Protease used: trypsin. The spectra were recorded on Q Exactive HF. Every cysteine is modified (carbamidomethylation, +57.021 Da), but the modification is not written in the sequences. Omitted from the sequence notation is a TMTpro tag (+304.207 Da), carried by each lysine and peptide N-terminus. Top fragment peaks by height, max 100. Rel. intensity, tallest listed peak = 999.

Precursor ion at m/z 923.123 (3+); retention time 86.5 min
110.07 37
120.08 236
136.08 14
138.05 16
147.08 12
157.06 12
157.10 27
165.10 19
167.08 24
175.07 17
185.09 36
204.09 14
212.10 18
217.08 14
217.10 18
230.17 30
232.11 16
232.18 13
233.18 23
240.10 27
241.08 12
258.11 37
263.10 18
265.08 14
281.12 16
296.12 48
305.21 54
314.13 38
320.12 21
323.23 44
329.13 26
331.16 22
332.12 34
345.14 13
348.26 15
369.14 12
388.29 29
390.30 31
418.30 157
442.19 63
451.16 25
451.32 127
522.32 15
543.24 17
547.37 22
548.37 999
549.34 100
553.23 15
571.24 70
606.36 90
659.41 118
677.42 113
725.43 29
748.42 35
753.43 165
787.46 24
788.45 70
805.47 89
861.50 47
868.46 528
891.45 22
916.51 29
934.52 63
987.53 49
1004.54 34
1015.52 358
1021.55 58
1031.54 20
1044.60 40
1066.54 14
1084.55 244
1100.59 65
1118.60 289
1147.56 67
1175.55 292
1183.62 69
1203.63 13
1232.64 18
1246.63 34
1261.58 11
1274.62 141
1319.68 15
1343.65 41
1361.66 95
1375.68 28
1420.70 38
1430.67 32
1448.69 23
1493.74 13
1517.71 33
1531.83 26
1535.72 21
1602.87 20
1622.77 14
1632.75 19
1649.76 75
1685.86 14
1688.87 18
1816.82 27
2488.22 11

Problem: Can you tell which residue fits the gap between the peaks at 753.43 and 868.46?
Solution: A difference of 115.03 is observed; it matches aspartate (D), residue mass 115.03.

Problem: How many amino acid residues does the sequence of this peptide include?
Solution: The peptide is 19 residues long.

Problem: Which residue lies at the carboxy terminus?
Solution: Lysine, symbol K.

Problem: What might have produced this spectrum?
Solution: IMGFDFCVSSSNPSEQEPK - 0.99

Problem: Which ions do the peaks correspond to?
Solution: F immonium at 120.08 | internal-SS-28 at 147.08 | internal-SS-18 at 157.06 | internal-PS-28 at 157.10 | internal-PS-18 at 167.08 | internal-SS at 175.07 | internal-PS at 185.09 | internal-NP at 212.10 | internal-SE at 217.08 | internal-EQ-18 at 240.10 | internal-EQ at 258.11 | internal-FD at 263.10 | internal-PSE-18 at 296.12 | tag ion at 305.21 | internal-PSE at 314.13 | internal-GFD at 320.12 | internal-SEQ at 345.14 | a1 at 390.30 | b1 at 418.30 | internal-PSEQ at 442.19 | internal-MGFD at 451.16 | y1 at 451.32 | y2 at 548.37 | b2 at 549.34 | internal-PSEQE at 571.24 | b3 at 606.36 | y3-18 at 659.41 | y3 at 677.42 | a4 at 725.43 | b4 at 753.43 | y4-18 at 787.46 | y4-17 at 788.45 | y4 at 805.47 | b5 at 868.46 | y5-18 at 916.51 | y5 at 934.52 | a6 at 987.53 | b6 at 1015.52 | y6 at 1021.55 | y7-18 at 1100.59 | y7 at 1118.60 | a7 at 1147.56 | b7 at 1175.55 | y8 at 1232.64 | a8 at 1246.63 | b8 at 1274.62 | y9 at 1319.68 | b9-18 at 1343.65 | b9 at 1361.66 | b10-18 at 1430.67 | b10 at 1448.69 | y11 at 1493.74 | b11-18 at 1517.71 | b11 at 1535.72 | b12-17 at 1632.75 | b12 at 1649.76 | b14-17 at 1816.82

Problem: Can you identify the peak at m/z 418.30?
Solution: The signal at m/z 418.30 is annotated b1: the first residue (I), charge 1+.